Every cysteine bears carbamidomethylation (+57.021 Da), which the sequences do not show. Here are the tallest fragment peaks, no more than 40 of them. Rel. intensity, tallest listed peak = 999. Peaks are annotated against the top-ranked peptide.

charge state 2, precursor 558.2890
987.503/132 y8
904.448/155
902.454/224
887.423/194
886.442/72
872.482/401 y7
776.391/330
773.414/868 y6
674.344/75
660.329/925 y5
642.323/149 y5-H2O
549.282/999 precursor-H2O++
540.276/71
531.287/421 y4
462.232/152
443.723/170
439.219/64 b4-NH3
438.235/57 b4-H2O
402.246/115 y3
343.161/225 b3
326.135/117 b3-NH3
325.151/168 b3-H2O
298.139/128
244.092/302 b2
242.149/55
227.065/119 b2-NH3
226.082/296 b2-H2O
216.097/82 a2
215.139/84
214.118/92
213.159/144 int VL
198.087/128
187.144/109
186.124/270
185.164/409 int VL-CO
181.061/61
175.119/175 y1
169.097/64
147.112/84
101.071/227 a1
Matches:
1) QDVLEENIR (99%)
Mods: none; Share of listed intensity explained: 72%; Stretches of unproven order: N7-I8

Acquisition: Sample species: Marchantia polymorpha. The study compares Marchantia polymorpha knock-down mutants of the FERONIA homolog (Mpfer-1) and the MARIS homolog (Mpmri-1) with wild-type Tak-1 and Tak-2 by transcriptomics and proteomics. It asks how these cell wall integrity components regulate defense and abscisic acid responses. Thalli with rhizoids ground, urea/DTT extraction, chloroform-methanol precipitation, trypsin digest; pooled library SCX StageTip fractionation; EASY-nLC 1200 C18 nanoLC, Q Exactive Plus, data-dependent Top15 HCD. Enzyme: trypsin. Instrument = Q Exactive Plus; fragmentation = HCD.